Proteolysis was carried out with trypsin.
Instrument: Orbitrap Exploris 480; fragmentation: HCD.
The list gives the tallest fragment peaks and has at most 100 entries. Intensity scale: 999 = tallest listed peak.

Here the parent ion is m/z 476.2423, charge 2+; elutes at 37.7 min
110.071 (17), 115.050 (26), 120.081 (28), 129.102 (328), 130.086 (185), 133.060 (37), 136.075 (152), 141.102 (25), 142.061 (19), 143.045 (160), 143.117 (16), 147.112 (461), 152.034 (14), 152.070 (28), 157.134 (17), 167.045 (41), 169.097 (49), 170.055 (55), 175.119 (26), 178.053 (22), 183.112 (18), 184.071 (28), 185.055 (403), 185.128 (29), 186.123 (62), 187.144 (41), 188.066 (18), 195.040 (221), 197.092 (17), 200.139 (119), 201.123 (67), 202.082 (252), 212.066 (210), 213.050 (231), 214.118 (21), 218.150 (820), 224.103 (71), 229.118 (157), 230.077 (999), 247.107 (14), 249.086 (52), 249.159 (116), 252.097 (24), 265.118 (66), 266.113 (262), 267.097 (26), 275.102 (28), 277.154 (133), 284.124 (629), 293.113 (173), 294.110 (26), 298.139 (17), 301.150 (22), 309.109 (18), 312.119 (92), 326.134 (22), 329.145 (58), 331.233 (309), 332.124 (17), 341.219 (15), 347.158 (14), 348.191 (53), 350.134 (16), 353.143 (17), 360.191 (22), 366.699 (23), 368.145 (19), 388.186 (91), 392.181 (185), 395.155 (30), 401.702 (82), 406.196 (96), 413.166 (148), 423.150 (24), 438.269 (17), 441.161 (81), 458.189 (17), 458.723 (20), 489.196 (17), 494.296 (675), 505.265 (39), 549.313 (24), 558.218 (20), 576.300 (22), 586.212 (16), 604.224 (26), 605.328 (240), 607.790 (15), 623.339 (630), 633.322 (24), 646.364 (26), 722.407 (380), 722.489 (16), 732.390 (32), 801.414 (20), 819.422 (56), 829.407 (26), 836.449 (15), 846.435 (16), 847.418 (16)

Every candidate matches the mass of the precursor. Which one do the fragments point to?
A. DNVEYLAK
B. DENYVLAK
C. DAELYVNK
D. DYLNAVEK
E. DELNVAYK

Select A (DNVEYLAK).

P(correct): 0.99
Fragment annotation: 230.08: b2 | 218.15: y2 | 494.30: y4 | 623.34: y5 | 147.11: y1 | 722.41: y6 | 129.10: y1-H2O | 331.23: y3 | 202.08: a2 | 605.33: y5-H2O | 213.05: b2-NH3 | 212.07: b2-H2O | 392.18: internal VEY | 130.09: y1-NH3 | 293.11: internal EY | 229.12: internal VE | 136.08: Imm-Y | 277.15: internal YL | 200.14: y2-H2O | 249.16: internal YL-CO | 406.20: internal EYL | 312.12: b3-NH3 | 388.19: internal EYL-H2O | 441.16: b4-NH3 | 201.12: y2-NH3 | 265.12: internal EY-CO | 186.12: internal NV-CO | 329.15: b3 | 819.42: y7-NH3 | 348.19: internal YLA | 505.27: internal VEYL | 185.13: internal LA | 275.10: internal EY-H2O | 604.22: b5-NH3 | 301.15: a3 | 214.12: internal NV | 157.13: internal LA-CO | 458.19: b4 | 836.45: y7